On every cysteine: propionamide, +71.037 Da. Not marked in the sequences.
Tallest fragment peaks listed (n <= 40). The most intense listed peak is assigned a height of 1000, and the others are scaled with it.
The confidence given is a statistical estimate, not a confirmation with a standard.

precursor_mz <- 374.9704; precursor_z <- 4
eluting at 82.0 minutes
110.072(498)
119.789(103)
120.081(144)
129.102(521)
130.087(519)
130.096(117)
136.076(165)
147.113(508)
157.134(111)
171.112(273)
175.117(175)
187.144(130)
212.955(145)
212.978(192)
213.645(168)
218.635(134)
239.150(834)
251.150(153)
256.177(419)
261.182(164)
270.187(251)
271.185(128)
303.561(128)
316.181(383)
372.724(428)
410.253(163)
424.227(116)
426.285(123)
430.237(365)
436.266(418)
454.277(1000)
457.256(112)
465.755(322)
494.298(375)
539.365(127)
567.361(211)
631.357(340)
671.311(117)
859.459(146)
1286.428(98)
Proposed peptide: VRPTLADLHSFLK
Posterior probability: 99%
Mods: none | Formula: C69H113N19O18 | Share of listed intensity explained: 74% | Cleavages seen: 8 of 12 | Protein: Solute carrier family 12 member 3 (SLC12A3, F1MD59) | Protein positions: 82-94 | Taxon: Bos taurus | Neutral mass: 1495.852 Da | Residues the ladder does not order: V1-R2, P3-T4, S10-L12
Identified fragments: 454.277: b4, 239.150: b2-NH3, 129.102: y1-H2O, 130.087: y1-NH3, 147.113: y1, 110.072: immonium H, 372.724: y6 2+, 256.177: b2, 436.266: b4-H2O, 316.181: y5 2+, 494.298: y4, 430.237: y7 2+, 631.357: y5, 465.755: y8 2+, 567.361: b5, 251.150: internal LH, 859.459: y7, 120.081: b2-NH3 2+, 218.635: b4-H2O 2+, 539.365: a5, 426.285: a4

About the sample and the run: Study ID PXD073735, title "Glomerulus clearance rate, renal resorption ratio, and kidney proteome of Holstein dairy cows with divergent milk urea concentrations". The biological source of the sample is Bos taurus. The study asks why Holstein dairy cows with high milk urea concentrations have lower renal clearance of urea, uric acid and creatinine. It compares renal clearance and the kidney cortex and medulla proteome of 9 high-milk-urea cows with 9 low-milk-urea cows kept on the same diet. The sample: strain: German Holstein; material: kidney cortex and medulla; medium: total mixed ration, 15% crude protein. The protein sample was treated with trypsin for digestion. Instrument of acquisition: Q Exactive HF.